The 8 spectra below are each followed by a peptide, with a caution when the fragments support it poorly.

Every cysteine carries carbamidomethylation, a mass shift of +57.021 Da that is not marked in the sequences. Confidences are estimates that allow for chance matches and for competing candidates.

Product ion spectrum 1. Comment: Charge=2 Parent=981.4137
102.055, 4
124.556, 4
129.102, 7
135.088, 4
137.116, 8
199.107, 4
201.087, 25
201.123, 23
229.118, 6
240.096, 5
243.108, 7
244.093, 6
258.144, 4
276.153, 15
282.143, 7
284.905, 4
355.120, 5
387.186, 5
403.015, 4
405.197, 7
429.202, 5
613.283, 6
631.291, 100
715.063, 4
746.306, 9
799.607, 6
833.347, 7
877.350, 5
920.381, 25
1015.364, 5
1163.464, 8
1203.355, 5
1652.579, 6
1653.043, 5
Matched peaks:
  276.15 y2 +EK
  405.20 y3 +E
  631.29 y5 +PE
  833.35 y7 +SD
  920.38 y8 +S
  1163.46 y10 +N[+0.9840]Q
  229.12 b2 +EV
  429.20 b4 +AE
  129.10 y1-H2O
  258.14 y2-H2O
  387.19 y3-H2O
  613.28 y5-H2O
  282.14 b3-H2O
  102.06 a1
  201.12 a2
  201.09 internal-AE
  243.11 internal-NQ
  244.09 internal-EN
Leading candidate: EVAENQQN[+0.9840]QSSDPEEEK (confidence 45%) or EVAENQQNQ[+0.9840]SSDPEEEK (confidence 45%)
Organism: Homo sapiens

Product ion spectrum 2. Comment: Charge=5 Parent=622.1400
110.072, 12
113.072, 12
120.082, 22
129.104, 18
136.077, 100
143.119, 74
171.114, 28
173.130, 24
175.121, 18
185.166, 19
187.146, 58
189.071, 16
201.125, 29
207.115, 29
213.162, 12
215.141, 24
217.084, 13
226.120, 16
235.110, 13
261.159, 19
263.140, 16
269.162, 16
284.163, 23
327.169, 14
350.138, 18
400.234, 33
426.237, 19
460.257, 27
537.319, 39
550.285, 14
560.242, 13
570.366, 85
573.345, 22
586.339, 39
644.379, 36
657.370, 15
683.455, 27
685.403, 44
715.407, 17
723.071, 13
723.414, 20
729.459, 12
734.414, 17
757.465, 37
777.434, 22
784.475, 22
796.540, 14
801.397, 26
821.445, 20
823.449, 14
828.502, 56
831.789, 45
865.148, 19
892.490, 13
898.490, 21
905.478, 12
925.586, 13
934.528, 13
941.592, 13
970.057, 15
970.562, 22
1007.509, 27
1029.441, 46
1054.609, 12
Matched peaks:
  175.12 y1 +R
  400.23 y3 +PQ
  586.34 y5 +SV
  685.40 y6 +V
  784.48 y7 +V
  970.06 y17++
  723.07 y19+++ +EV
  777.43 y20+++ +Y
  831.79 y21+++ +Y
  898.49 y23+++ +TV
  171.11 b2 +AV
  143.12 a2
  284.16 internal-SVP
  110.07 Imm-H
  136.08 Imm-Y
  970.56 y17++ isotope
Leading candidate: AVGSVTVYYEVAGHLRTYKEVVVSVPQR (confidence 90%)
Formula: C141H224N38O41; Intensity explained: 33%; Backbone bonds with an ion: 11 of 27; Organism: Homo sapiens; Residues whose order the peaks leave open: A1-V2, G3-V5, T6-V7, E10-V11, A12-V21, S24-V25, P26-Q27

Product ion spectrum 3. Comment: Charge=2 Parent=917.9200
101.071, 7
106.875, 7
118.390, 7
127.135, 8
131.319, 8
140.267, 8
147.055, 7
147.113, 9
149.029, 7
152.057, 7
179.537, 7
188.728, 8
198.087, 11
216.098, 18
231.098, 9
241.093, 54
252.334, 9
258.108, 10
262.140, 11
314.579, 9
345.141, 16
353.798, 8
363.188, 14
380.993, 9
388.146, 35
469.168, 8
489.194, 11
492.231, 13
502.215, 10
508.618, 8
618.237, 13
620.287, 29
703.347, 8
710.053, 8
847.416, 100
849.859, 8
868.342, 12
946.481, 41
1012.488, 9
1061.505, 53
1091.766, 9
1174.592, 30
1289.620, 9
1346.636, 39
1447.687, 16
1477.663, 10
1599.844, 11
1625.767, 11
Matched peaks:
  147.11 y1 +K
  262.14 y2 +D
  363.19 y3 +T
  492.23 y4 +E
  620.29 y5 +Q
  847.42 y8 +GGL
  946.48 y9 +V
  1061.51 y10 +D
  1174.59 y11 +L
  1289.62 y12 +D
  1346.64 y13 +G
  1447.69 y14 +T
  388.15 b3 +[+43.0058]-SQE
  489.19 b4 +T
  241.09 b2-H2O
  231.10 internal-ET
  258.11 internal-QE
  101.07 Imm-Q
Leading candidate: [+43.0058]-SQETGDLDVGGLQETDK (confidence 99%)
Formula: C73H119N21O34; Intensity explained: 64%; Backbone bonds with an ion: 12 of 16; Organism: Homo sapiens; Residues whose order the peaks leave open: S1-E3, G10-L12

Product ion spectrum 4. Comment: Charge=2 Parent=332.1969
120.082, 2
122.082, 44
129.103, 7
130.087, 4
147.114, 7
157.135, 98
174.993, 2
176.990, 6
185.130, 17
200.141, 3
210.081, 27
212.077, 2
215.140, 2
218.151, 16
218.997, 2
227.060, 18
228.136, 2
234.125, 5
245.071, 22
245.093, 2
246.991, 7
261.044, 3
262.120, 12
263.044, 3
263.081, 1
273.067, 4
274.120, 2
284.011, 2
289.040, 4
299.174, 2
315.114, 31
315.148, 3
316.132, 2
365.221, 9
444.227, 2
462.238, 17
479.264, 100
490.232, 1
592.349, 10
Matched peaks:
  147.11 y1 +K
  218.15 y2 +A
  365.22 y3 +F
  479.26 y4 +N
  592.35 y5 +I
  185.13 b2 +AI
  299.17 b3 +N
  129.10 y1-H2O
  130.09 y1-NH3
  200.14 y2-H2O
  462.24 y4-NH3
  157.14 a2
  228.14 internal-IN
  234.13 internal-NF-CO
  262.12 internal-NF
  120.08 Imm-F
Leading candidate: AINFAK (confidence 99%)
Formula: C31H50N8O8; Intensity explained: 62%; Backbone bonds with an ion: 5 of 5; Organism: Homo sapiens; Residues whose order the peaks leave open: none

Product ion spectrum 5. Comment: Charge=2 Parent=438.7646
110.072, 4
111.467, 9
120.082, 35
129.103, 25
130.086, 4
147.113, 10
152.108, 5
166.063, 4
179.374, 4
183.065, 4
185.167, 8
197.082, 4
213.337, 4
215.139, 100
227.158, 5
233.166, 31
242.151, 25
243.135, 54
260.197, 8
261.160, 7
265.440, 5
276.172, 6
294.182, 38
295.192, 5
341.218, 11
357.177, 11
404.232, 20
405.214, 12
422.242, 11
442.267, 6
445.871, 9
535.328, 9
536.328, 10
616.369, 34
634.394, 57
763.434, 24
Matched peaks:
  147.11 y1 +K
  294.18 y2 +F
  422.24 y3 +Q
  535.33 y4 +I
  634.39 y5 +V
  763.43 y6 +Q[+0.9840]
  243.14 b2 +LQ[+0.9840]
  129.10 y1-H2O
  130.09 y1-NH3
  276.17 y2-H2O
  404.23 y3-H2O
  405.21 y3-NH3
  215.14 a2
  242.15 internal-IQ
  341.22 internal-VIQ
  120.08 Imm-F
Leading candidate: LQ[+0.9840]VIQFK (confidence 99%)
Formula: C42H69N9O11; Intensity explained: 71%; Backbone bonds with an ion: 6 of 6; Organism: Homo sapiens; Residues whose order the peaks leave open: none

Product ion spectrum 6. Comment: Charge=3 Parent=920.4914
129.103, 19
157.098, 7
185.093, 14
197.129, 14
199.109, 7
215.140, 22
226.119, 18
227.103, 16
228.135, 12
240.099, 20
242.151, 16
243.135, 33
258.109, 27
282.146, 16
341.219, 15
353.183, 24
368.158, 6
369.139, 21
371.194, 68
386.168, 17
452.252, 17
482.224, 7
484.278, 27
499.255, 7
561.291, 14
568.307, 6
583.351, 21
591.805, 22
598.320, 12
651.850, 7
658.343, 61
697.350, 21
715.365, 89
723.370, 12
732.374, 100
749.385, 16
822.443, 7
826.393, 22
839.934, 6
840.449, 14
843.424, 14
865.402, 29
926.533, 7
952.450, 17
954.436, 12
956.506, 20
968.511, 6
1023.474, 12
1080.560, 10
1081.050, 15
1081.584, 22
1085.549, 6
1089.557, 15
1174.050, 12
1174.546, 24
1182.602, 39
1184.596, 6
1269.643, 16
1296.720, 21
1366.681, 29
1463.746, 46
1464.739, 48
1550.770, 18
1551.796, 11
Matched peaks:
  561.29 y5
  658.34 y6 +P
  715.37 y7 +G
  843.42 y8 +Q
  956.51 y9 +L
  1085.55 y10 +E
  1182.60 y11 +P
  591.81 y11++
  1269.64 y12 +S
  1366.68 y13 +P
  1463.75 y14 +P
  732.37 y14++
  1550.77 y15 +S
  839.93 y16++ +K
  243.14 b2 +LE
  371.19 b3 +Q
  484.28 b4 +L
  583.35 b5 +V
  840.45 b7 +QE
  968.51 b8 +Q
  1081.58 b9 +L
  1296.72 b11 +KS
  129.10 y1-H2O
  697.35 y7-H2O
  826.39 y8-NH3
  723.37 y14-H2O++
  353.18 b3-H2O
  822.44 b7-H2O
  215.14 a2
  157.10 internal-SP-CO
  185.09 internal-SP
  199.11 internal-PE-CO
  227.10 internal-PE
  228.14 internal-VQ
  240.10 internal-EQ-H2O
  242.15 internal-QL
  258.11 internal-EQ
  282.15 internal-SPP
  341.22 internal-QLV
  368.16 internal-QEQ-H2O
  386.17 internal-QEQ
  499.26 internal-QEQL
  1464.74 y14 isotope
Leading candidate: LEQLVQEQLKSPPSPELQGPPSTEK (confidence 99%)
Formula: C121H199N31O42; Intensity explained: 78%; Backbone bonds with an ion: 18 of 24; Organism: Homo sapiens; Residues whose order the peaks leave open: L1-E2, Q6-E7, P21-K25

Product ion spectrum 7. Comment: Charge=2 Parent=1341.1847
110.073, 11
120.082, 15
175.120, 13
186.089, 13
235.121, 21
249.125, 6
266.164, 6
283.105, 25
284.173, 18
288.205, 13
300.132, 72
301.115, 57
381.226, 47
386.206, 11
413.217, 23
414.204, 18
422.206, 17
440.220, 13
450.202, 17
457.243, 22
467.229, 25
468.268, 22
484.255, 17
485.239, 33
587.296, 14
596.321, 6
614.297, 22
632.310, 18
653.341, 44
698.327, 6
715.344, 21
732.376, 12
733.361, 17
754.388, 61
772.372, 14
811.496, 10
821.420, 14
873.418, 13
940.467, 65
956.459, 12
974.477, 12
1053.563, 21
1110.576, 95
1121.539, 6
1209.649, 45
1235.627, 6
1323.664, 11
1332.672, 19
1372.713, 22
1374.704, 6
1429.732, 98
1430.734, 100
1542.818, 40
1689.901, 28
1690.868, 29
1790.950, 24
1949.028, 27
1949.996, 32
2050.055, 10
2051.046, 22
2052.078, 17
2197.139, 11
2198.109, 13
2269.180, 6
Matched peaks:
  284.17 y2 +HK
  381.23 y3 +P
  468.27 y4 +S
  596.32 y5 +Q
  653.34 y6 +G
  754.39 y7 +T
  940.47 y8 +W
  1053.56 y9 +L
  1110.58 y10 +G
  1209.65 y11 +V
  1372.71 y12 +Y
  1429.73 y13 +G
  1542.82 y14 +I
  1689.90 y15 +F
  1790.95 y16 +T
  1949.03 y18 +GT
  2050.06 y19 +T
  2197.14 y20 +F
  301.12 b3 +N[+0.9840]GQ
  414.20 b4 +I
  485.24 b5 +A
  632.31 b6 +F
  733.36 b7 +T
  266.16 y2-H2O
  283.11 b3-H2O
  467.23 b5-H2O
  614.30 b6-H2O
  715.34 b7-H2O
  772.37 b8-H2O
  873.42 b9-H2O
  974.48 b10-H2O
  1121.54 b11-H2O
  1235.63 b12-NH3
  386.21 a4
  457.24 a5
  1332.67 parent-NH3++
  186.09 internal-GQ
  235.12 internal-PH
  249.13 internal-FT
  110.07 Imm-H
  120.08 Imm-F
  1430.73 y13 isotope
  2051.05 y19 isotope
Leading candidate: N[+0.9840]GQIAFTGTTFIGYVGLWTGQSPHK (confidence 98%)
Formula: C124H181N31O36; Intensity explained: 77%; Backbone bonds with an ion: 20 of 24; Organism: Homo sapiens; Residues whose order the peaks leave open: N1-Q3, G8-T9, H24-K25

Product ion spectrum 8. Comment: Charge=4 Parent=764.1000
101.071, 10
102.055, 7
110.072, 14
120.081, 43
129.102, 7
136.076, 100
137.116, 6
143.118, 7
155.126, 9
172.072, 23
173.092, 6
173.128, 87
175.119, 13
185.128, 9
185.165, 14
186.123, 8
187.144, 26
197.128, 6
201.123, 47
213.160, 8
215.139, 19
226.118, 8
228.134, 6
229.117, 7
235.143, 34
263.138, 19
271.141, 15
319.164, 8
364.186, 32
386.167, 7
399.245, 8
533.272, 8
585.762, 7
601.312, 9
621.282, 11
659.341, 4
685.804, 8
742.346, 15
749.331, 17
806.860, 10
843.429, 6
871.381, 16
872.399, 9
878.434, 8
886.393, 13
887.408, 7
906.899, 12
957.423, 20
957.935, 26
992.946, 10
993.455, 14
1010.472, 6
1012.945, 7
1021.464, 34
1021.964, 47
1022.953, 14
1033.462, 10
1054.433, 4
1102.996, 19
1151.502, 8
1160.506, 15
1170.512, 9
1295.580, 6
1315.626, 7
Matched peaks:
  175.12 y1 +R
  749.33 y7
  886.39 y8 +H
  1033.46 y9 +F
  1170.51 y10 +H
  585.76 y10++
  621.28 y11++ +A
  685.80 y12++ +E
  742.35 y13++ +L
  806.86 y14++ +E
  871.38 y15++ +E
  906.90 y16++ +A
  957.42 y17++ +T
  992.95 y18++ +A
  1021.46 y19++ +G
  1103.00 y20++ +Y
  1160.51 y21++ +D
  1295.58 y24++ +GNV
  201.12 b2 +SI
  364.19 b3 +Y
  1010.47 b19++
  1012.95 y19-NH3++
  1151.50 y21-H2O++
  993.46 b9-H2O
  173.13 a2
  172.07 internal-GN
  173.09 internal-AT
  235.14 internal-YV-CO
  263.14 internal-YV
  271.14 internal-VGN
  386.17 internal-GNVD
  102.06 Imm-E
  110.07 Imm-H
  120.08 Imm-F
  136.08 Imm-Y
  1021.96 y19++ isotope
Leading candidate: SIYVGNVDYGATAEELEAHFHGCGSVNR via the M+1 peak (confidence 75%) or SIYVGN[+0.9840]VDYGATAEELEAHFHGCGSVNR (confidence 15%)
Organism: Homo sapiens

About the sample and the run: Taxonomy: Homo sapiens. The proteins underwent trypsin digestion. The data were collected using HCD fragmentation.